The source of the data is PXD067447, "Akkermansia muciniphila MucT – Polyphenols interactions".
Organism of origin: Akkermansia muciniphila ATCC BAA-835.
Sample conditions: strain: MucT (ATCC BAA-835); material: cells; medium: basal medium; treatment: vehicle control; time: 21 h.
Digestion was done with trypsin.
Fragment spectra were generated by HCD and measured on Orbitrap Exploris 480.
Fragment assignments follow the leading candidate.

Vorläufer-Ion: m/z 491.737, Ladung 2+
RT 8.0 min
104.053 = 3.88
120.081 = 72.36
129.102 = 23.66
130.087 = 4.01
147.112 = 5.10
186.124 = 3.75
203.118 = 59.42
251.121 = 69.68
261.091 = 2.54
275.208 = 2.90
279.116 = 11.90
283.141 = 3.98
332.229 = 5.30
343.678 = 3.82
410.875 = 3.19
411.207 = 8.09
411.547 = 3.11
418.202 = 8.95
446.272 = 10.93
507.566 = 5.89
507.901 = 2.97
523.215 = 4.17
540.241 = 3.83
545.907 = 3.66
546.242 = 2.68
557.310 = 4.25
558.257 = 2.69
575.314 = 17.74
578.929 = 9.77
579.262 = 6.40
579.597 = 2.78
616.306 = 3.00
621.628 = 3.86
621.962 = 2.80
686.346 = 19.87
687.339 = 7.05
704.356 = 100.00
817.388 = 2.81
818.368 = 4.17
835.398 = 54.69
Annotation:
147.112  y1 +K
275.208  y2 +K
332.229  y3 +G
446.272  y4 +N
575.314  y5 +E
704.356  y6 +E
835.398  y7 +M
418.202  y7²⁺
279.116  b2 +FM
129.102  y1-H2O
130.087  y1-NH3
557.310  y5-H2O
686.346  y6-H2O
343.678  y6-H2O²⁺
817.388  y7-H2O
818.368  y7-NH3
251.121  a2
186.124  internal-GK
261.091  internal-ME
104.053  imm. M
120.081  imm. F
Proposed sequence: FMEENGKK [0.99]
Chemical formula: C42H67N11O14S
Monoisotopic mass: 981.4590 Da
Share of listed intensity explained: 76%
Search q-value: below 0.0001
Protein match: Peptidyl-prolyl cis-trans isomerase (Amuc_1282, B2URM2)
Order taken from the database: none